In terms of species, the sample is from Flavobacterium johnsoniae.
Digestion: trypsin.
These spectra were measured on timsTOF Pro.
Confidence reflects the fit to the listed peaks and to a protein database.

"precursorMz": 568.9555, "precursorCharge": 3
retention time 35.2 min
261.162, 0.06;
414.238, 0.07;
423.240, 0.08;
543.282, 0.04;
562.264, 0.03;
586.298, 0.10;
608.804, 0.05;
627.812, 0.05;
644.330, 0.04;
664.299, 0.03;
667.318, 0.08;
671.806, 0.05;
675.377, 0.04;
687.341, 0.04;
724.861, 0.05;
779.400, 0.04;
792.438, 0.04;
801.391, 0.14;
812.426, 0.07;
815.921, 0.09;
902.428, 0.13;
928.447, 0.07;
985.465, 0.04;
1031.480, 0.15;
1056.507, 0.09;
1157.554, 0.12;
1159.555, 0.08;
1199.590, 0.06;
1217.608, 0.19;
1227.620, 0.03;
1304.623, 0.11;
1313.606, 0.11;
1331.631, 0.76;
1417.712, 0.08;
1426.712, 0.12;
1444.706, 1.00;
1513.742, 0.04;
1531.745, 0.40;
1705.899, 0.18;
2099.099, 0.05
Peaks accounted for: 423.240 (y3 +TFR), 586.298 (y4 +Y), 687.341 (y5 +T), 801.391 (y6 +N), 902.428 (y7 +T), 1031.480 (y8 +E), 1159.555 (y9 +K), 608.804 (y10++ +G), 1331.631 (y11 +N(+0.98)), 1444.706 (y12 +I), 779.400 (y13++ +L), 261.162 (b2 +FL), 1199.590 (y10-NH3), 1313.606 (y11-H2O), 1426.712 (y12-H2O), 1513.742 (b13-NH3), 414.238 (internal IN(+0.98)GK)
Proposed sequence: FLIN(+0.98)GKETNTYTFR - 0.98
PTMs: deamidation on N4; Molecular formula: C78H117N19O24; Calculated mass: 1703.8519 Da; Explained intensity: 60%; From protein: Signal peptidase I (Fjoh_0206, A5FNI1); Location: 411-424; Protein's organism: Flavobacterium johnsoniae; Neutral mass: 1703.845 Da; Residues the ladder does not order: T12-R14